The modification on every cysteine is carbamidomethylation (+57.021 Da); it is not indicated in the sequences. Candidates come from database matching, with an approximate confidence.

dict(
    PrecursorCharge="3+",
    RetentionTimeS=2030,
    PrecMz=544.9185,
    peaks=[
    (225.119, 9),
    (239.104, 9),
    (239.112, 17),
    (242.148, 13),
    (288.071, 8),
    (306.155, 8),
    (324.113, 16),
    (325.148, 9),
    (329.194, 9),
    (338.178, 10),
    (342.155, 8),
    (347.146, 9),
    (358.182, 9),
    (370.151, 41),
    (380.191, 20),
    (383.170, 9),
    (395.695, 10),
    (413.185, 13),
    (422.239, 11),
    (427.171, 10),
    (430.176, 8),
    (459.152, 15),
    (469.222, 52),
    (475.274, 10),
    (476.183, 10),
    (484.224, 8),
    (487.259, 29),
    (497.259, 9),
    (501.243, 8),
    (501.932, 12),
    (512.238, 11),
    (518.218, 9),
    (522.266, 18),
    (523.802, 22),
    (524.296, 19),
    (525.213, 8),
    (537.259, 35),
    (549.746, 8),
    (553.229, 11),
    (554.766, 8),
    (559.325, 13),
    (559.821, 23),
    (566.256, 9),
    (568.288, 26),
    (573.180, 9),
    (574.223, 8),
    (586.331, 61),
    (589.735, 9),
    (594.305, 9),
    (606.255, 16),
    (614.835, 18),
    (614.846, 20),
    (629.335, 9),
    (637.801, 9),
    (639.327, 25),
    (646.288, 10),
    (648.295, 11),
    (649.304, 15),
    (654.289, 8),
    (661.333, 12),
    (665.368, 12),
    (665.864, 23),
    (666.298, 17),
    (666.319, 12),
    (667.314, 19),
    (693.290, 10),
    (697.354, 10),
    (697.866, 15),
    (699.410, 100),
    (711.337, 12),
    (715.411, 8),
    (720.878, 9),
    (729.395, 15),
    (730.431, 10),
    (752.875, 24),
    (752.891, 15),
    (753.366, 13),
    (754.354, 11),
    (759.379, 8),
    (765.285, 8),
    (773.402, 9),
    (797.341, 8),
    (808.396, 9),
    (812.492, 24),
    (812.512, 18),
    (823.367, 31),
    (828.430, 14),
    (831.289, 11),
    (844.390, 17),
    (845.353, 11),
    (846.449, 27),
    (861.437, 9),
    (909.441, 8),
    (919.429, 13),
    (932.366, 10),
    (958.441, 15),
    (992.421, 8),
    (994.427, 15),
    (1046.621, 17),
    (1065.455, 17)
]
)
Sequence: THMVVANT(-18.01)MEDFQK
Match confidence: high, 90%
Modifications: dehydration on T8
Formula: C70H109N19O22S2
Monoisotopic mass: 1631.7436 Da
Precursor mass error: -6.1 ppm
Share of listed intensity explained: 22%
Backbone bonds with an ion: 10 of 13
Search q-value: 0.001
Source protein: Bifunctional glutamate/proline--tRNA ligase (EPRS1, P07814)
Species: Homo sapiens
Neutral mass: 1631.734 Da
Residues the ladder does not order: T1-H2, F12-K14
Identified fragments: {"469.222": "b4+", "370.151": "b3+", "537.259": "y4+", "568.288": "b5+", "639.327": "b6+", "239.112": "b2+", "1065.455": "y9+", "606.255": "b11++", "994.427": "y8+", "459.152": "T(-18.01)MED internal", "753.366": "b7+", "666.319": "y5+", "422.239": "y3+", "648.295": "y5-H2O+", "325.148": "y5-NH3++", "797.341": "y6+", "484.224": "b9++", "342.155": "a3+"}

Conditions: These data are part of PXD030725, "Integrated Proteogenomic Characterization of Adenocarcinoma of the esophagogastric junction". Taxon: Homo sapiens. The sample: material: esophagogastric junction tissue. Proteins were proteolysed with trypsin. The mass spectrometer used for acquisition was autoflex.